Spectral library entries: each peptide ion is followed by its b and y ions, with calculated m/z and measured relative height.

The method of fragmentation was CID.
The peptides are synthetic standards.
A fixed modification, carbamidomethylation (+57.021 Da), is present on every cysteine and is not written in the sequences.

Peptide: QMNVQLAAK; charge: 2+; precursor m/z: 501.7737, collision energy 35
147.113 4 y1
218.150 14 y2
260.106 8 b2
289.187 17 y3
372.224 11 y7++
374.149 3 b3
402.271 32 y4
437.744 1 y8++
473.218 10 b4
530.330 100 y5
601.276 1 b5
629.398 12 y6
714.360 1 b6
743.441 25 y7
785.397 4 b7
856.435 6 b8
874.482 3 y8

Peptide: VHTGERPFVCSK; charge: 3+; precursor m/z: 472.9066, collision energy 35
147.113 1 y1
198.106 1 b4++
234.145 1 y2
237.135 24 b2
262.627 1 b5++
338.182 3 b3
340.677 1 b6++
369.186 1 y6++
394.175 1 y3
395.204 1 b4
447.237 2 y7++
493.244 1 y4
511.758 1 y8++
524.246 1 b5
540.269 14 y9++
590.793 100 y10++
592.287 13 b10++
635.803 2 b11++
640.312 1 y5
659.322 3 y11++
737.365 3 y6
1023.537 1 b9

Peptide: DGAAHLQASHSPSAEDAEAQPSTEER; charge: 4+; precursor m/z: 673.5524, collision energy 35
244.093 1 b3
304.162 3 y2
311.146 1 y5++
330.158 2 b10+++
347.169 1 b7++
359.672 25 y6++
382.688 1 b8++
391.520 1 b12+++
420.530 1 b13+++
423.701 6 y7++
426.204 1 b9++
433.204 2 y3
444.209 1 b14+++
459.220 4 y8++
487.224 1 b15+++
494.733 1 b10++
523.741 1 y9++
525.566 3 b16+++
534.252 4 y4
538.249 1 b11++
549.245 13 b17+++
559.260 2 y10++
565.273 3 b6
586.776 4 b12++
592.259 49 b18+++
614.270 4 y17+++
615.938 88 b19+++
621.284 11 y5
630.292 4 b13++
643.280 9 y18+++
658.624 48 b20+++
665.810 11 b14++
681.294 1 y12++
690.975 2 b21+++
693.331 1 b7
709.646 1 y20+++
716.813 1 y13++
718.337 100 y6
753.668 1 b23+++
760.329 1 y14++
787.845 14 b16++
796.683 1 b24+++
816.706 1 y23+++
823.364 26 b17++
840.385 2 y24+++
846.395 10 y7
851.401 1 b9
852.371 1 y16++
859.392 1 y25+++
887.885 91 b18++
917.432 3 y8
920.901 1 y17++
964.417 1 y18++
988.460 18 b10
1046.475 1 y9
1129.999 1 b23++
1330.613 1 b14

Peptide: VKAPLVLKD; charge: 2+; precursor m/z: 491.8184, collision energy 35
228.171 38 b2
255.176 1 b5++
262.140 8 y2
294.192 1 y5++
299.208 14 b3
304.710 1 b6++
342.718 1 y6++
361.252 1 b7++
375.224 8 y3
378.237 1 y7++
396.261 1 b4
425.300 7 b8++
442.284 25 y8++
474.292 8 y4
509.345 3 b5
587.376 1 y5
608.413 9 b6
684.429 50 y6
721.497 24 b7
755.466 100 y7
849.592 3 b8
883.561 2 y8

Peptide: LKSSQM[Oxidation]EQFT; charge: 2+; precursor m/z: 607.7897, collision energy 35
242.186 9 b2
267.134 19 y2
329.218 3 b3
346.176 2 b6++
395.193 5 y3
416.250 2 b4
474.726 11 b8++
524.235 9 y4
544.309 13 b5
548.261 100 b9++
551.248 11 y9++
671.271 7 y5
691.344 9 b6
799.329 3 y6
820.387 12 b7
886.361 5 y7
948.445 48 b8
973.393 20 y8
1095.514 6 b9
1101.488 2 y9

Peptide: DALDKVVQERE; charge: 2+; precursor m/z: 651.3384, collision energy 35
187.071 3 b2
272.142 2 b5++
300.155 8 b3
304.162 13 y2
371.211 1 b7++
380.203 2 y6++
415.182 16 b4
433.204 16 y3
444.251 33 y7++
499.761 3 b9++
501.764 24 y8++
543.277 13 b5
558.306 34 y9++
561.263 45 y4
577.812 28 b10++
593.825 94 y10++
642.346 87 b6
660.331 100 y5
741.414 16 b7
759.400 92 y6
869.473 6 b8
887.495 34 y7
998.515 4 b9
1002.521 28 y8
1115.605 2 y9
1154.616 1 b10

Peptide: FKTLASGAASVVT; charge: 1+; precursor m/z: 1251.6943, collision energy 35
377.218 1 b3
405.234 1 y4
476.271 1 y5
490.302 1 b4
547.309 1 y6
561.340 2 b5
604.330 1 y7
648.372 3 b6
691.362 1 y8
705.393 1 b7
762.399 1 y9
776.430 8 b8
847.467 17 b9
875.483 2 y10
934.499 12 b10
976.531 1 y11
1033.568 72 b11
1104.626 3 y12
1132.636 100 b12

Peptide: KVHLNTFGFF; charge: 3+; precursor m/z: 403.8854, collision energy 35
166.086 11 y1
183.118 1 b3++
228.171 1 b2
313.155 1 y2
347.206 1 b6++
365.230 1 b3
370.176 1 y3
420.740 1 b7++
449.251 3 b8++
478.314 1 b4
491.743 1 y8++
517.245 1 y4
522.785 100 b9++
541.277 1 y9++
592.357 1 b5
618.292 1 y5
693.404 1 b6
732.335 1 y6
840.473 1 b7
897.494 1 b8

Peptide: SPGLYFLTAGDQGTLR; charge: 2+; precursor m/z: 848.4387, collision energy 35
242.114 2 b3
288.203 2 y2
355.198 9 b4
389.251 2 y3
409.212 1 y8++
446.272 10 y4
516.278 1 y10++
518.261 17 b5
574.331 35 y5
589.812 1 y11++
665.329 17 b6
671.344 2 y12++
689.358 17 y6
727.886 1 y13++
746.379 100 y7
756.396 2 y14++
778.413 32 b7
804.923 5 y15++
817.416 66 y8
879.461 11 b8
918.464 97 y9
950.498 29 b9
1007.520 6 b10
1031.548 57 y10
1122.547 17 b11
1178.616 66 y11
1250.605 6 b12
1307.627 2 b13
1341.680 46 y12
1408.674 2 b14
1454.764 2 y13
1511.785 4 y14
1521.758 3 b15
1608.838 1 y15

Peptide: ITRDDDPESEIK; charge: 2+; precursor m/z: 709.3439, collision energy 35
215.139 1 b2
260.197 9 y2
371.240 2 b3
389.239 3 y3
407.190 2 b7++
409.201 1 y7++
471.712 2 b8++
476.271 13 y4
486.267 5 b4
515.228 3 b9++
524.227 1 y9++
579.749 7 b10++
601.294 20 b5
602.278 4 y10++
605.314 1 y5
636.291 3 b11++
652.802 4 y11++
702.367 86 y6
716.321 100 b6
813.374 1 b7
817.394 11 y7
932.421 4 y8
942.416 15 b8
1029.448 4 b9
1047.448 3 y9
1158.491 34 b10
1203.549 1 y10
1271.575 16 b11

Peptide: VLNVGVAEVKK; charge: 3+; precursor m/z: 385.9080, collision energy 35
138.108 1 y2++
147.113 1 y1
187.642 1 y3++
213.160 17 b2
252.163 1 y4++
275.208 1 y2
287.682 3 y5++
327.203 2 b3
337.216 1 y6++
365.727 7 y7++
374.276 2 y3
415.261 7 y8++
426.271 1 b4
472.282 100 y9++
483.293 1 b5
503.319 2 y4
505.306 1 b10++
528.824 36 y10++
574.356 3 y5
582.361 1 b6
653.398 1 b7
673.424 1 y6
730.446 5 y7
782.441 1 b8
829.514 1 y8
881.509 1 b9
943.557 1 y9

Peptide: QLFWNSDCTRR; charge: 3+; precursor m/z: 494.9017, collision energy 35
166.114 1 y2++
175.119 6 y1
242.150 6 b2
296.653 11 y4++
331.220 1 y2
354.166 5 y5++
389.218 3 b3
397.682 29 y6++
432.268 1 y3
454.704 100 y7++
547.743 95 y8++
575.298 1 b4
621.278 77 y9++
654.793 2 b10++
689.341 1 b5
776.373 1 b6
794.357 1 y6
891.400 1 b7

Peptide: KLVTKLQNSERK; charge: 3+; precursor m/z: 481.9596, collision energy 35
147.113 1 y1
152.111 1 y2++
171.131 1 b3++
242.186 2 b2
303.214 4 y2
317.169 1 y5++
341.255 2 b3
342.244 1 b6++
381.199 1 y6++
406.274 1 b7++
432.257 1 y3
437.741 4 y7++
442.302 1 b4
463.295 2 b8++
501.788 4 y8++
519.289 3 y4
552.312 13 y9++
570.397 1 b5
571.332 2 b10++
601.846 94 y10++
633.331 4 y5
649.383 3 b11++
658.388 100 y11++
683.481 1 b6
761.390 2 y6
811.540 1 b7
874.474 2 y7
1002.569 1 y8
1103.617 1 y9
1141.658 1 b10